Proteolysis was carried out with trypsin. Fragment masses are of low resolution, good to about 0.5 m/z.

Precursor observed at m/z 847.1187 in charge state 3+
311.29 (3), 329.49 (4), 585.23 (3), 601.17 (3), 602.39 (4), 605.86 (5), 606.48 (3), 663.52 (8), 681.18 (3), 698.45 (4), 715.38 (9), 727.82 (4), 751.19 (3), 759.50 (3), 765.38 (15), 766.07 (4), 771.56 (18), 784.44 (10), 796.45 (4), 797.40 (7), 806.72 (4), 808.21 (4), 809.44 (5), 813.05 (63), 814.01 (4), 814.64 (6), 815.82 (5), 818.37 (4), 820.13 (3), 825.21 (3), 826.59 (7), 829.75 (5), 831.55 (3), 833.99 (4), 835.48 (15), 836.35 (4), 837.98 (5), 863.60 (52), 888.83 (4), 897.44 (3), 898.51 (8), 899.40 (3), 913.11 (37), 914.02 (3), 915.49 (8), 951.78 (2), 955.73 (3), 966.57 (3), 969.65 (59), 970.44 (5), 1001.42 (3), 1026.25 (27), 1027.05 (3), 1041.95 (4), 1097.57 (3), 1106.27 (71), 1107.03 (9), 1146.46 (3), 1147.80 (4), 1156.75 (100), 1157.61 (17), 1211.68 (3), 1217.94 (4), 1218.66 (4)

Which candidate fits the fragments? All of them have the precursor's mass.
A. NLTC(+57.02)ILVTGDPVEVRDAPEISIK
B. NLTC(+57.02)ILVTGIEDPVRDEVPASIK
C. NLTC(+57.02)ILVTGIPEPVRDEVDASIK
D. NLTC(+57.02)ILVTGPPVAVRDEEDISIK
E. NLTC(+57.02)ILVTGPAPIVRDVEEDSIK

Option B: NLTC(+57.02)ILVTGIEDPVRDEVPASIK.

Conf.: 99%
Matched peaks:
605.86	y11++
663.52	y12++
784.44	y14++
813.05	y15++
863.60	y16++
913.11	y17++
969.65	y18++
1026.25	y19++
1106.27	y20++
1156.75	y21++
771.56	y21+++
602.39	b5
715.38	b6
814.64	b7
915.49	b8
585.23	b5-NH3
796.45	b7-H2O
797.40	b7-NH3
897.44	b8-H2O
898.51	b8-NH3
899.40	b8-NH3 iso1